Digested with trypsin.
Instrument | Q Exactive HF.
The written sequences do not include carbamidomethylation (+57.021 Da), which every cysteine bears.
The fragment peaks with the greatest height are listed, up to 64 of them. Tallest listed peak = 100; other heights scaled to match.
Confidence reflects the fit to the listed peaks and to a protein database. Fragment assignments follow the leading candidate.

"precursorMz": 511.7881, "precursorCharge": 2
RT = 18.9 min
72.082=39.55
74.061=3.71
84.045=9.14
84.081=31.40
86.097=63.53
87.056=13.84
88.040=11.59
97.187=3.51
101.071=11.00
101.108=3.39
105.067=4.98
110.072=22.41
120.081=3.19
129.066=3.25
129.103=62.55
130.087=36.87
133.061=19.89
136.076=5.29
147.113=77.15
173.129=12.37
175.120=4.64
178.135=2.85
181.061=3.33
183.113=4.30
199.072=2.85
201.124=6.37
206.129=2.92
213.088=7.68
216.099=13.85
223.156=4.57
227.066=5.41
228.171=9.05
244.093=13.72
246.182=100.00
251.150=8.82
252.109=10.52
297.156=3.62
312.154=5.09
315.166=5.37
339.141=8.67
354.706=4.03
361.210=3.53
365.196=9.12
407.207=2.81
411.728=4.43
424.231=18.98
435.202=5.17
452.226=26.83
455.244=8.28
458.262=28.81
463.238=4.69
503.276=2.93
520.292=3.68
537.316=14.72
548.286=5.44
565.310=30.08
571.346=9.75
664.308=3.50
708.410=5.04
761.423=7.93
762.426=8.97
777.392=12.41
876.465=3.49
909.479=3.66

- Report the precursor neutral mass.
  1021.562 Da, the result of (m/z minus 1.00728) times 2.

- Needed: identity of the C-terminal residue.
  K, lysine.

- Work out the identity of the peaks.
  * 147.113 = y1
* 246.182 = y2
* 361.210 = y3
* 458.262 = y4
* 571.346 = y5
* 708.410 = y6
* 354.706 = y6^2+
* 411.728 = y7^2+
* 909.479 = y8
* 455.244 = y8^2+
* 201.124 = b2
* 315.166 = b3
* 452.226 = b4
* 565.310 = b5
* 777.392 = b7
* 876.465 = b8
* 129.103 = y1-H2O
* 130.087 = y1-NH3
* 228.171 = y2-H2O
* 183.113 = b2-H2O
* 297.156 = b3-H2O
* 435.202 = b4-NH3
* 548.286 = b5-NH3
* 173.129 = a2
* 424.231 = a4
* 537.316 = a5
* 503.276 = prec-NH3^2+
* 213.088 = int PD
* 223.156 = int HL-CO
* 251.150 = int HL
* 252.109 = int NH
* 312.154 = int PDV
* 339.141 = int SNH
* 365.196 = int NHL
* 72.082 = V immonium
* 84.081 = K-NH3 immonium
* 86.097 = L/I immonium
* 87.056 = N immonium
* 88.040 = D immonium
* 101.108 = K immonium
* 110.072 = H immonium

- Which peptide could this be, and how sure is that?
  LSNHLPDVK
Confidence in the match: 99%

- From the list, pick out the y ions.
  y1, y2, y3, y4, y5, y6, y7 and y8.